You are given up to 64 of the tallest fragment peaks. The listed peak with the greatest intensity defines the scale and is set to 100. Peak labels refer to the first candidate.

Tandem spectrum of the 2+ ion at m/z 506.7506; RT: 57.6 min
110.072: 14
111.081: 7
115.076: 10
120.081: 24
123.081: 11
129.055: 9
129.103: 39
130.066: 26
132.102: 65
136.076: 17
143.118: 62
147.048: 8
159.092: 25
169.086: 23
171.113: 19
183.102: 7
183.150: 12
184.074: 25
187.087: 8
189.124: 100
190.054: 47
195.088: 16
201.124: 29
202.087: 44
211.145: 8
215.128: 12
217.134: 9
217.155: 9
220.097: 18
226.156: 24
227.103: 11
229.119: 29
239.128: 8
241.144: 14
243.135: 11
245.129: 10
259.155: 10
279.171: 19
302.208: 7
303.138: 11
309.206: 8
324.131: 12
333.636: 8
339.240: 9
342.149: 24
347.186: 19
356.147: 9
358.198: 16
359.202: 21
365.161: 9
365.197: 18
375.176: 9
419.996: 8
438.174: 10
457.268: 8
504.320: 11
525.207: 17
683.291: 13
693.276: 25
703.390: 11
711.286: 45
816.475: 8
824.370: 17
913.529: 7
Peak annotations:
m/z 132.102: y1
m/z 189.124: y2
m/z 302.208: y3
m/z 195.088: b2
m/z 324.131: b3
m/z 438.174: b4
m/z 525.207: b5
m/z 711.286: b6
m/z 356.147: b6^2
m/z 824.370: b7
m/z 171.113: y2-H2O
m/z 693.276: b6-H2O
m/z 683.291: a6
m/z 110.072: immonium H
m/z 159.092: immonium W
Call: GHENSWIGL, probability 0.99
Modified residues: none
Chemical formula: C45H65N13O14
Calculated monoisotopic mass: 1011.4774 Da
Precursor mass error: +9.1 ppm
Matched intensity: 33%
Cleavages seen: 7 of 8
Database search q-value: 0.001
Order taken from the database: G1-H2

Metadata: Sample origin: Mus musculus. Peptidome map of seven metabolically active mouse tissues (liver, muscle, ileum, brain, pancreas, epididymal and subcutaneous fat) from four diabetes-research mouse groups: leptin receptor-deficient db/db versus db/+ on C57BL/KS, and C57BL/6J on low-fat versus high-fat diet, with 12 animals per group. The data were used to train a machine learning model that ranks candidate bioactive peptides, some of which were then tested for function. Experimental condition: material: brain; strain: C57BL/KS; genotype: Lepr db/+; health: lean control; time: age 15 weeks. No protease was added before measurement. The fragmentation method was HCD.